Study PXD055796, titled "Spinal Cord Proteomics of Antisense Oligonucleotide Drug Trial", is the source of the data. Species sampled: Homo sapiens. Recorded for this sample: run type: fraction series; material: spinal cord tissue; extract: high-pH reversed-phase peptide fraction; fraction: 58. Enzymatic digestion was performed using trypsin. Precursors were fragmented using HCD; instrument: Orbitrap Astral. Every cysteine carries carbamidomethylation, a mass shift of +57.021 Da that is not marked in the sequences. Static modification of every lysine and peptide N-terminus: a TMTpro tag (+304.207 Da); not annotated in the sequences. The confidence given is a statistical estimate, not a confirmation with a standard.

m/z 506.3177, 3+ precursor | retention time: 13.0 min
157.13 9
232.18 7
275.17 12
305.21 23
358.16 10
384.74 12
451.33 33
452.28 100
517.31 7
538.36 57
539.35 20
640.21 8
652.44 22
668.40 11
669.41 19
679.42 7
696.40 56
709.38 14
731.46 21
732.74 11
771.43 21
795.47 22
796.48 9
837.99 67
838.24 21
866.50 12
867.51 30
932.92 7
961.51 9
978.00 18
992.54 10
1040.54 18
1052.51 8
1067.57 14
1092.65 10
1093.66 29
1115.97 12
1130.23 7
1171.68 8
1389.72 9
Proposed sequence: FPFVALSK (99%)
Elemental formula: C62[13C]14H119N11[15N]4O16 | Calculated monoisotopic mass: 1515.9310 Da | Explained intensity: 39% | Bonds covered: 6 of 7 | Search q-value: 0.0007 | Source protein: Alkaline phosphatase, tissue-nonspecific isozyme (ALPL, P05186) | Protein's organism: Homo sapiens | Stretches of unproven order: P2-F3
Interpreted peaks: {"305.21": "cleaved tag", "451.33": "y1", "452.28": "b1", "538.36": "y2", "668.40": "a3", "696.40": "b3", "795.47": "b4", "866.50": "b5"}